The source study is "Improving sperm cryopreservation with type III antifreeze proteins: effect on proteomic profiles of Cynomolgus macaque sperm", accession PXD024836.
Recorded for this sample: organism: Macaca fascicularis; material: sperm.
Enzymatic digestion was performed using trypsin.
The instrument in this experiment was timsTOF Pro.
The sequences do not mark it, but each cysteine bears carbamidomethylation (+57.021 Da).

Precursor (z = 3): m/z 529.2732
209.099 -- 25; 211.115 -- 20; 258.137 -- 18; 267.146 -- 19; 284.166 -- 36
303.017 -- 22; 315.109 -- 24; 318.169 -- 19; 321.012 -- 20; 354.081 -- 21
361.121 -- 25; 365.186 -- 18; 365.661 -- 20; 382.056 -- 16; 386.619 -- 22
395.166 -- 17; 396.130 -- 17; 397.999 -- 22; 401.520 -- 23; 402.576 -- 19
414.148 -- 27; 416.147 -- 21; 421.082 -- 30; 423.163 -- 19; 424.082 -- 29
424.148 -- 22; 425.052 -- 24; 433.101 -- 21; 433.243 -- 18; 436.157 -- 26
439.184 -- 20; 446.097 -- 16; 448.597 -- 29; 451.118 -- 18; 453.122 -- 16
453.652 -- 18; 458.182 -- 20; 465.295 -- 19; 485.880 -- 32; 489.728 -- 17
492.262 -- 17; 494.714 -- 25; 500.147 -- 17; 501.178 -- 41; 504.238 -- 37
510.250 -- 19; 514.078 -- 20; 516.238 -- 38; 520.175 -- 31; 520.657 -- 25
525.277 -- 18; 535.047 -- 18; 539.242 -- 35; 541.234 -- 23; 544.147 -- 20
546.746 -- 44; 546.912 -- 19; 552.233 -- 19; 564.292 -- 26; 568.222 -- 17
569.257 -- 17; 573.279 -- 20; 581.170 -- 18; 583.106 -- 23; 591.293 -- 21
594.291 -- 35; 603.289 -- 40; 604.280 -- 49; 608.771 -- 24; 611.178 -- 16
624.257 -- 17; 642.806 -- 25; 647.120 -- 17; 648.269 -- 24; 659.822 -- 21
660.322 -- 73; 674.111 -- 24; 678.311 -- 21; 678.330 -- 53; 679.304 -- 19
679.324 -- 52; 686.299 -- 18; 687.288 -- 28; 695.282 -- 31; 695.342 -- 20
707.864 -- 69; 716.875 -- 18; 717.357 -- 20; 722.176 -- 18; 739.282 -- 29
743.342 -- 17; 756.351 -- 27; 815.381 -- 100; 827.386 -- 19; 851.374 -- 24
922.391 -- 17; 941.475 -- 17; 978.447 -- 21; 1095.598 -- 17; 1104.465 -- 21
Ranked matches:
- GPLLLNYHDAHAHK, probability 90%
Elemental formula: C72H108N22O19
Mass error: -11.5 ppm
Precursor neutral mass: 1584.798 Da
Residues the ladder does not order: G1-L3, D9-A10, H11-A12, H13-K14
Assigned peaks: y(2)-NH3+ (267.146), y(2)+ (284.166), y(8)++ (489.728), y(4)+ (492.262), y(9)++ (546.746), y(10)-H2O++ (594.291), y(10)++ (603.289), y(11)++ (659.822), y(6)-H2O+ (660.322), y(6)+ (678.330), y(12)-NH3++ (707.864), y(7)+ (815.381), y(8)+ (978.447)